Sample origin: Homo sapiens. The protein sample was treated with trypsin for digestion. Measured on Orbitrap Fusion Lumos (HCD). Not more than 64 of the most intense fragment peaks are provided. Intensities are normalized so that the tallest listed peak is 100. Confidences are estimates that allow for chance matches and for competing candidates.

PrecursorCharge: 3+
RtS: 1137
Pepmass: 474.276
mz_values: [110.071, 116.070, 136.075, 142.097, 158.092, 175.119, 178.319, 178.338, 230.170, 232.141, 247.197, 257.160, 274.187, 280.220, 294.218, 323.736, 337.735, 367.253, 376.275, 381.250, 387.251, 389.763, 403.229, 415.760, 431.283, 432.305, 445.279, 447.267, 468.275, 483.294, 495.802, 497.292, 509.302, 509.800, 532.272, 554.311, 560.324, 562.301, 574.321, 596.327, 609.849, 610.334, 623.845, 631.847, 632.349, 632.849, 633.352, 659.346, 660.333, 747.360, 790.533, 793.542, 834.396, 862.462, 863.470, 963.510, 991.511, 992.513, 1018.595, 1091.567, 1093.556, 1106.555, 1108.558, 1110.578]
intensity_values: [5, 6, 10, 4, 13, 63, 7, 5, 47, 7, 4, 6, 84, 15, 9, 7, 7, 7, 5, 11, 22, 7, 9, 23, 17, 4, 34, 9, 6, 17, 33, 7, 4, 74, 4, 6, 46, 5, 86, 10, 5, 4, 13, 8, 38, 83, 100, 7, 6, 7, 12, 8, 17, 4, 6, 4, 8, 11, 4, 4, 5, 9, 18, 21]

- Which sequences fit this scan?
  (tmt)-K(tmt)SSQEEVR
Conf.: 99%

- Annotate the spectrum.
  y1-NH3 (158.092), y1 (175.119), intact tag (230.170), y2-NH3 (257.160), y2 (274.187), b1 2+ (294.218), b2 2+ (337.735), b3 2+ (381.250), y3 (403.229), b4 2+ (445.279), p-H2O 3+ (468.275), b5 2+ (509.800), y4 (532.272), b6 2+ (574.321), y5 (660.333), y6 (747.360), y7 (834.396), b5 (1018.595)

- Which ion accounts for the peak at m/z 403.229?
  For m/z 403.229, the assignment is y3: the last 3 residues (EVR), charge 1+.

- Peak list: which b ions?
  b1, b2, b3, b4, b5 and b6.